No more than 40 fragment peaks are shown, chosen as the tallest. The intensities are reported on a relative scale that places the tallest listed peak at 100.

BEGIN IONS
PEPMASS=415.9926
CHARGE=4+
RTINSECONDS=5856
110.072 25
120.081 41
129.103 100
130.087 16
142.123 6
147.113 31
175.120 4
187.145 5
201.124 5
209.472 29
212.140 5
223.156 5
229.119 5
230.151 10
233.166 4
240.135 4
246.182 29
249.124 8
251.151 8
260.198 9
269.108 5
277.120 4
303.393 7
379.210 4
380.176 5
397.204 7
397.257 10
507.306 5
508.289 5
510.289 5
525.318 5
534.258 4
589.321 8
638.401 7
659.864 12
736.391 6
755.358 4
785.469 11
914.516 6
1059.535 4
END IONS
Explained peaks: 147.11 y1; 260.20 y2; 397.26 y3; 525.32 y4; 638.40 y5; 785.47 y6; 914.52 y7; 659.86 y10^2; 129.10 y1-H2O; 130.09 y1-NH3; 507.31 y4-H2O; 508.29 y4-NH3; 187.15 a2; 379.21 LQH internal; 534.26 FEKE internal; 110.07 H immonium; 120.08 F immonium
Leading candidate: ITKFEKEFLQHIK
Match confidence: firm, 99%
Mods: none
Share of listed intensity explained: 63%
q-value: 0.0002
Observed mass: 1659.941 Da
Order taken from the database: I1-K3, F4-K6

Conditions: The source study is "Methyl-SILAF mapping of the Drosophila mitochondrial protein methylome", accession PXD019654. Sample origin: Drosophila melanogaster. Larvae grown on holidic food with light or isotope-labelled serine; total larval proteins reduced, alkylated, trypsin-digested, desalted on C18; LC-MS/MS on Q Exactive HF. The digest was prepared with trypsin. Fragmentation method: HCD.